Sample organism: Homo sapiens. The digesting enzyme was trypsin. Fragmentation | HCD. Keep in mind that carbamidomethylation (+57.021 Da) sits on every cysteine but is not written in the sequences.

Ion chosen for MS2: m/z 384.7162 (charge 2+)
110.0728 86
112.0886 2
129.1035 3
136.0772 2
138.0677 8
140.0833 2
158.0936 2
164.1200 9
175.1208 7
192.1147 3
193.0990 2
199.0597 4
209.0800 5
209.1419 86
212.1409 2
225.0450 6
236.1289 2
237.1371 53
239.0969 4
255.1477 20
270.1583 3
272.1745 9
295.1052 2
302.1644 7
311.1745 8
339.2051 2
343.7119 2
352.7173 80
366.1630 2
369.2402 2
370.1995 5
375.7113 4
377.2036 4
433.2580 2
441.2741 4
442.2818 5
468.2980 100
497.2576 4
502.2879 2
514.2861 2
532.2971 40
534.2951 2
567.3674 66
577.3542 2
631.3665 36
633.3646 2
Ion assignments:
- 175.1208: y1
- 272.1745: y2
- 532.2971: y4
- 631.3665: y5
- 237.1371: b2
- 497.2576: b4
- 158.0936: y1-NH3
- 255.1477: y2-NH3
- 468.2980: y4-CH4SO
- 514.2861: y4-H2O
- 567.3674: y5-CH4SO
- 366.1630: b3-H2O
- 433.2580: b4-CH4SO
- 209.1419: a2
- 352.7173: precursor-CH4SO^2+
- 375.7113: precursor-H2O^2+
- 110.0728: Imm-H
- 112.0886: Imm-R-NH3
Peptide call: HVM[Oxidation]LPR
Confidence in the match: 95%
Alternative assignments: -
Modified residues: oxidation on M3; Chemical formula: C33H57N11O8S; Theoretical neutral mass: 767.4112 Da; Error: +8.6 ppm; Explained intensity: 85%; Cleavages seen: 4 of 5; Protein match: Cyclin-dependent kinases regulatory subunit 2 (CKS2, P33552); Protein positions: 21-26; Observed mass: 767.418 Da